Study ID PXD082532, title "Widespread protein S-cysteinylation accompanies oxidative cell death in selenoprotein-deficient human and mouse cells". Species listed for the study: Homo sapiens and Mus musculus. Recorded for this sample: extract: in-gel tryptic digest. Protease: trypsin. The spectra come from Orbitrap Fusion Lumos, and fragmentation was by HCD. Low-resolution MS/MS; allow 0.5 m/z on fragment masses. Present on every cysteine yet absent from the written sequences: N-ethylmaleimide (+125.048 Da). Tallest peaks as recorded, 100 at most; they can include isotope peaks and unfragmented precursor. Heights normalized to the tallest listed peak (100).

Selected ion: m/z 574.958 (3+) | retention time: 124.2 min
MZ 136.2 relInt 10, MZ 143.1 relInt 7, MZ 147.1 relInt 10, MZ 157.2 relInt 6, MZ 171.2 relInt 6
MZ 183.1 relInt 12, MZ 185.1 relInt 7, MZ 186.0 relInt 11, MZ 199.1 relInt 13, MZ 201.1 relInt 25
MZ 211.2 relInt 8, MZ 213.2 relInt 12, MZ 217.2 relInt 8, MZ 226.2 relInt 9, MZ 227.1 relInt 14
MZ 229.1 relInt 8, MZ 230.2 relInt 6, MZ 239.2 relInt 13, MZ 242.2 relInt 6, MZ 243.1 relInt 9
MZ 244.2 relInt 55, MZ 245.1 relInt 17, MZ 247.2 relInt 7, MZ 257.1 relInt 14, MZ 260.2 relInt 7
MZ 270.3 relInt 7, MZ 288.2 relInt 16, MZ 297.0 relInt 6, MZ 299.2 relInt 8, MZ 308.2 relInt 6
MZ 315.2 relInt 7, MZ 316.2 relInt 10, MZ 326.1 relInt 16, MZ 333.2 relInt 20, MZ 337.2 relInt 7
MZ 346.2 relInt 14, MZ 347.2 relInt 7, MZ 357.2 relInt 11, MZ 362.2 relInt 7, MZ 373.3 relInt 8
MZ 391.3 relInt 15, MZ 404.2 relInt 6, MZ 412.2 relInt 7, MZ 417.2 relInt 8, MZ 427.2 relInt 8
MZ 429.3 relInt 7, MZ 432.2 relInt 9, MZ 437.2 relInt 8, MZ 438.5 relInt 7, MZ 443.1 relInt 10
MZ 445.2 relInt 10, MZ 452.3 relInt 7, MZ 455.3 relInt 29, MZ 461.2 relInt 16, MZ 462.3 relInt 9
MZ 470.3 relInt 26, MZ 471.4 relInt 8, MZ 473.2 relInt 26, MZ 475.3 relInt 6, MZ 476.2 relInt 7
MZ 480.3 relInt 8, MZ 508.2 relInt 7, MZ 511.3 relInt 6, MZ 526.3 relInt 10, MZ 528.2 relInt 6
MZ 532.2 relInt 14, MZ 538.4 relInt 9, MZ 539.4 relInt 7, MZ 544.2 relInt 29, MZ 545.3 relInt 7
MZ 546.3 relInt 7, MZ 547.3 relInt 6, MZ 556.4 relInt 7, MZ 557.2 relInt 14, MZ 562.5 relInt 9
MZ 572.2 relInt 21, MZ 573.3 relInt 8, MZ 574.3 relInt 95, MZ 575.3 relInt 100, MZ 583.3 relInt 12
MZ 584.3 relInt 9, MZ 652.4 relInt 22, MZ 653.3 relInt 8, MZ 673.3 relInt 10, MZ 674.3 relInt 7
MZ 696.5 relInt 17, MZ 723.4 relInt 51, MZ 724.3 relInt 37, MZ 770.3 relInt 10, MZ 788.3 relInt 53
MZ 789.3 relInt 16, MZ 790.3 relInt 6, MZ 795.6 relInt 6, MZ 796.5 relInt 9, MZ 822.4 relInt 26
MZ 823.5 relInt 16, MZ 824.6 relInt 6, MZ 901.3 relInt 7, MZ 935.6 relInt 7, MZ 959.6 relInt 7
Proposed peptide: (ac)-ITSEAEDLVANFFPK 85%; alternatively none of these 15%
Molecular formula: C79H119N17O26 | Calculated monoisotopic mass: 1721.8512 Da | Intensity explained: 34% | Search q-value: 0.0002 | Species: Homo sapiens | Observed mass: 1721.852 Da | Order not shown by the fragments: I1-T2, S3-E4
Marked peaks:
147.1 → y1
244.2 → y2
391.3 → y3
538.4 → y4
652.4 → y5
723.4 → y6
822.4 → y7
935.6 → y8
257.1 → b2
473.2 → b4
544.2 → b5
673.3 → b6
788.3 → b7
226.2 → y2-H2O
227.1 → y2-NH3
239.2 → b2-H2O
326.1 → b3-H2O
455.3 → b4-H2O
229.1 → a2
316.2 → a3
545.3 → b5 isotope
653.3 → y5 isotope
789.3 → b7 isotope
823.5 → y7 isotope